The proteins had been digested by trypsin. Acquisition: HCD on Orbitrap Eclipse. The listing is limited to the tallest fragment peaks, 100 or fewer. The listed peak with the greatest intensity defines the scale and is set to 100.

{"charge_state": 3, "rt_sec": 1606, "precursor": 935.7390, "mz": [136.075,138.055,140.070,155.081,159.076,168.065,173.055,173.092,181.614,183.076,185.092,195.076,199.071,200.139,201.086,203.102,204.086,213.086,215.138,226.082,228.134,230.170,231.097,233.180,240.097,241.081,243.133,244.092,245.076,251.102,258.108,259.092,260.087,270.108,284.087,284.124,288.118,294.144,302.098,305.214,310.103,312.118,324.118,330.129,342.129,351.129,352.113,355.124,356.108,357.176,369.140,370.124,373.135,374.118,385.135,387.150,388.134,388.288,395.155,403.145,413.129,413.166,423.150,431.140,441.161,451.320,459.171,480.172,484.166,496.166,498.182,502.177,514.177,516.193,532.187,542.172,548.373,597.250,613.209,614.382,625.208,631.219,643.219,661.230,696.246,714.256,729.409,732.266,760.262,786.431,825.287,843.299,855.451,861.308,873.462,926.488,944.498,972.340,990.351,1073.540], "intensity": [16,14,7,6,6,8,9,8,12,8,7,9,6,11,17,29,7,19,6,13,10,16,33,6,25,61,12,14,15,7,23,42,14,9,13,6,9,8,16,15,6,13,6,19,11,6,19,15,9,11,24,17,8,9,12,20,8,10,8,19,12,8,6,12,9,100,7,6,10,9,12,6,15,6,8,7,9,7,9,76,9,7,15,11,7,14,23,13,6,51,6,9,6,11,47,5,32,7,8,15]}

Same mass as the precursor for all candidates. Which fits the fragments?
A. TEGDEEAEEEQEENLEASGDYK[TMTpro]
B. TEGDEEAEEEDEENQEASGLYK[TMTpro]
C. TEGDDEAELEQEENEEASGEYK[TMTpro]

A
The b and y ion matches total 15 for A, 10 for B and 5 for C.

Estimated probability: 99%
Peak labels: 451.320 y1, 614.382 y2, 241.081 int EE-H2O, 786.431 y4, 873.462 y5, 259.092 int EE, 231.097 b2, 944.498 y6, 203.102 a2, 240.097 int EQ-H2O, 369.140 int EEQ-H2O, 258.108 int EQ, 729.409 y3, 387.150 int EEQ, 213.086 b2-H2O, 403.145 b4, 330.129 int EEA, 201.086 int EA, 370.124 int EEE-H2O, 136.075 imm Y, 302.098 int EGD, 355.124 int EEN-H2O, 1073.540 y7, 305.214 intact tag, 245.076 int DE, 643.219 b6-H2O, 514.177 b5-H2O, 260.087 int SGD, 244.092 int EN, 714.256 b7-H2O, 312.118 int EEA-H2O, 226.082 int EN-H2O, 284.087 int EGD-H2O, 732.266 b7, 243.133 int LE, 385.135 b4-H2O, 431.140 int EGDE, 200.139 int NL-CO, 861.308 b8, 357.176 int ENL, 661.230 b6, 228.134 int NL, 173.055 int GD, 270.108 b3-H2O, 843.299 b8-H2O, 288.118 b3, 374.118 int DEE, 356.108 int DEE-H2O, 532.187 b5, 173.092 int EA-CO, 373.135 int EEN, 183.076 int EA-H2O, 990.351 b9, 388.134 int EEE, 972.340 b9-H2O, 459.171 int EEAE, 516.193 int EEEQ, 215.138 int LE-CO, 423.150 int SGDY, 855.451 y5-H2O, 159.076 int AS, 926.488 y6-H2O